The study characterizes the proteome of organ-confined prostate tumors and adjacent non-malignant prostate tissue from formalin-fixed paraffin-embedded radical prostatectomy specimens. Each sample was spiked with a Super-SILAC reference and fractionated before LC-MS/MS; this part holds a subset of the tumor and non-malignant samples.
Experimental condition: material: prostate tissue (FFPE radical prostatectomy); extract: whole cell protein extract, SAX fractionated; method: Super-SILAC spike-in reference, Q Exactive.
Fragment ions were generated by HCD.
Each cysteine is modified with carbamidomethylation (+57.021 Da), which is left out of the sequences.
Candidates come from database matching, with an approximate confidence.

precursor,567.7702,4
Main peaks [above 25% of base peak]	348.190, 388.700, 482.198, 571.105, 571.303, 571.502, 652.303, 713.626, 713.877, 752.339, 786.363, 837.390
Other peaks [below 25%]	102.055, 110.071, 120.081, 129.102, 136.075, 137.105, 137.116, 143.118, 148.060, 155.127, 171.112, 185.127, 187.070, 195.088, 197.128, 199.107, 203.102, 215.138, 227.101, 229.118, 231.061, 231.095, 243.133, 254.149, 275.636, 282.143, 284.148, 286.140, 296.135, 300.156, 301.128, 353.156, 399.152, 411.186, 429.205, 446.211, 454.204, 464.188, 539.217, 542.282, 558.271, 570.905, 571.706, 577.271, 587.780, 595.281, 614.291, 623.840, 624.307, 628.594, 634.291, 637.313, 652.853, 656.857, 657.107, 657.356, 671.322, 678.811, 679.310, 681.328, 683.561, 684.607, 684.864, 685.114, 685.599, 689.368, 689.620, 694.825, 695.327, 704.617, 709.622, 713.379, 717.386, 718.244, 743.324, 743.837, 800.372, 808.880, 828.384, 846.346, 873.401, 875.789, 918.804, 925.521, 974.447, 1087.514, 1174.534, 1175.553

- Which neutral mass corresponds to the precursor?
  It is 2267.052 Da, since (m/z − 1.00728) × 4 gives that value.

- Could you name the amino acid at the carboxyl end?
  E, glutamate.

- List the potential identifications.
  GHTGEIGLDDVSLKKGHCSEE
Estimated probability: 0.99
Also possible: none close

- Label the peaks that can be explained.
  immonium E 102.06
immonium H 110.07
y1 148.06
b2 195.09
int(GEI-H2O) 282.14
int(GLD) 286.14
b3 296.14
int(GEI) 300.16
b4 353.16
a5 454.20
b5-H2O 464.19
b5 482.20
b6-H2O 577.27
y10++ 587.78
b6 595.28
a7 624.31
b7-H2O 634.29
y11++ 637.31
b7 652.30
y12++ 694.83
y12++ M+1 695.33
y6 718.24
y13++ 752.34
y14-NH3++ 800.37
y14++ 808.88
y15-H2O++ 828.38
y15++ 837.39
y7 846.35
y9 1087.51

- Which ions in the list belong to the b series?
  b2, b3, b4, b5, b6 and b7.

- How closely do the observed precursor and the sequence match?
  The expected m/z is 567.7695, making the error +1.3 ppm.